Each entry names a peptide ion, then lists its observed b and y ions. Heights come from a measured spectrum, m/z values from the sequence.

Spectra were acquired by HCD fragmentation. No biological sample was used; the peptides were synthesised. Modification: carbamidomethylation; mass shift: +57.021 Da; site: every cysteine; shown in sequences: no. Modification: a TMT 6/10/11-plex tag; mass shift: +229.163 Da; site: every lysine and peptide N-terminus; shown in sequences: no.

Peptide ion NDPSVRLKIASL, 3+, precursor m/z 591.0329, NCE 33
(219.134 1) y2
(344.213 1) b1
(449.751 1) b6^2
(459.240 73) b2
(643.325 1) b4
(656.929 100) y10^2

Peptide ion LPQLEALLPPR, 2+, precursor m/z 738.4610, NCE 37
(175.119 6) y1
(272.172 2) y2
(343.254 65) b1
(369.224 23) y3
(440.307 1) b2
(482.309 5) y4
(567.338 4) y10^2
(568.366 5) b3
(595.393 3) y5
(666.430 14) y6
(681.450 4) b4
(795.472 8) y7
(810.492 7) b5
(881.529 13) b6
(908.556 9) y8
(994.613 15) b7
(1036.615 4) y9
(1107.698 11) b8
(1133.668 100) y10

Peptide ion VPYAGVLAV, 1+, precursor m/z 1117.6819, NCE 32
(302.207 2) y3
(329.239 100) b1
(426.291 5) b2
(529.334 1) y6
(589.355 14) b3
(660.392 15) b4
(717.413 18) b5
(789.451 12) y8
(816.482 22) b6
(929.566 15) b7
(1000.603 8) b8